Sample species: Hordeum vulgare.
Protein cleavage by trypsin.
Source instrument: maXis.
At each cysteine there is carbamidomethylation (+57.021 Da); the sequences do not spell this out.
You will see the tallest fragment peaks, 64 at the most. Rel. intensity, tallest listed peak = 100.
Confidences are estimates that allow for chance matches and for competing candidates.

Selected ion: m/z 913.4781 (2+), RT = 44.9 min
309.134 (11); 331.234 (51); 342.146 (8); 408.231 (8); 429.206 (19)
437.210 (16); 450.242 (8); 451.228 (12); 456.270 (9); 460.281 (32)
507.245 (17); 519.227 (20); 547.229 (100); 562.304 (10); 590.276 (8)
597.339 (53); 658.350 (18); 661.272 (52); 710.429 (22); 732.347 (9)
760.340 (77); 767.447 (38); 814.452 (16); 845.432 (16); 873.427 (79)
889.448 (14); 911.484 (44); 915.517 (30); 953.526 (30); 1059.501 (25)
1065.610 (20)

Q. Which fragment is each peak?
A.
m/z 309.134: GHN internal
m/z 331.234: y3+
m/z 437.210: b9++
m/z 460.281: y4+
m/z 547.229: b6+
m/z 597.339: y5+
m/z 661.272: b7+
m/z 710.429: y6+
m/z 732.347: a8+
m/z 760.340: b8+
m/z 767.447: y7+
m/z 814.452: y15++
m/z 845.432: a9+
m/z 873.427: b9+
m/z 953.526: y8+
m/z 1059.501: b10+

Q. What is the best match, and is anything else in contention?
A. {"(pyro)-QSPGGHNVIWGLHEAIK": 0.99}

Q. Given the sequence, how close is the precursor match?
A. Against the calculated m/z of 913.4708, the error is +8.0 ppm.